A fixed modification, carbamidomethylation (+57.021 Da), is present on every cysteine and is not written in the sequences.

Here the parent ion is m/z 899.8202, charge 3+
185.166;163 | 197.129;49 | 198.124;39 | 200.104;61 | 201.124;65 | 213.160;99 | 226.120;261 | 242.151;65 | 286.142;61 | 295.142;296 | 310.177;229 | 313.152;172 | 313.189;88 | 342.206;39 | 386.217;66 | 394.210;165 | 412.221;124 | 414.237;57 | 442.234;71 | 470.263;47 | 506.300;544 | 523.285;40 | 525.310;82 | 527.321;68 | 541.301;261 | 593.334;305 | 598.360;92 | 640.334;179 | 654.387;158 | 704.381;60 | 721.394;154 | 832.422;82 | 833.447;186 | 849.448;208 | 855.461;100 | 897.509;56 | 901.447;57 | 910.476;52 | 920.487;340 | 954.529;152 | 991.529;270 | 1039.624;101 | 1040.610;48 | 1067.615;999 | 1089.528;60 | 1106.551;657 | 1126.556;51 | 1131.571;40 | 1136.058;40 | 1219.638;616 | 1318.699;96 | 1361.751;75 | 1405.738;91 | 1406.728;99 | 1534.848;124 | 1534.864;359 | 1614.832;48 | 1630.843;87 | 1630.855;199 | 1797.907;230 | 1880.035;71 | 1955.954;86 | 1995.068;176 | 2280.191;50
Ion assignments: [(310.177, "y2 +YK"), (506.300, "y4 +PV"), (593.334, "y5 +S"), (721.394, "y6 +Q"), (849.448, "y7 +Q"), (920.487, "y8 +A"), (991.529, "y9 +A"), (1106.551, "y10 +D"), (1219.638, "y11 +I"), (1318.699, "y12 +V"), (1405.738, "y13 +S"), (1630.843, "y15 +PQ"), (213.160, "b2 +VI"), (342.206, "b3 +E"), (470.263, "b4 +Q"), (541.301, "b5 +A"), (654.387, "b6 +L"), (897.509, "b8 +KD"), (954.529, "b9 +G"), (1067.615, "b10 +I"), (832.422, "y7-NH3"), (1089.528, "y10-NH3"), (523.285, "b5-H2O"), (525.310, "b10-H2O++"), (1361.751, "b13-H2O"), (185.166, "a2"), (1039.624, "a10"), (197.129, "internal PV"), (198.124, "internal PQ-CO"), (200.104, "internal QA"), (226.120, "internal PQ"), (286.142, "internal DGI"), (295.142, "internal PQS-H2O"), (313.152, "internal PQS"), (313.189, "internal QAL"), (412.221, "internal PQSV"), (414.237, "internal LKDG"), (442.234, "internal IEQA"), (640.334, "internal PQSVID")]
Putative peptide: VIEQALKDGIPQSVIDAAQQSPVYK (confidence 99%)
PTMs: none; Elemental formula: C120H197N31O39; Theoretical neutral mass: 2696.4385 Da; Matched intensity: 74%; Backbone bonds with an ion: 19 of 24; Protein: nitrate reductase (quinone) (narH, A0A427KG92); Protein positions: 307-331; Protein's organism: Enterobacter cloacae

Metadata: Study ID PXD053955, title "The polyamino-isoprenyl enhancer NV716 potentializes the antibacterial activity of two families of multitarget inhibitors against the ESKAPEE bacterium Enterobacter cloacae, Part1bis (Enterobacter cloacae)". Derived from Enterobacter cloacae. Experimental condition: strain: ATCC 23355; material: cell lysate; extract: streptavidin enrichment of click-labelled proteins. Proteolysis was carried out with trypsin. Mass spectrometer: Q Exactive Plus. Processing: isotope clusters collapsed and converted to charge 1; other peaks left as measured.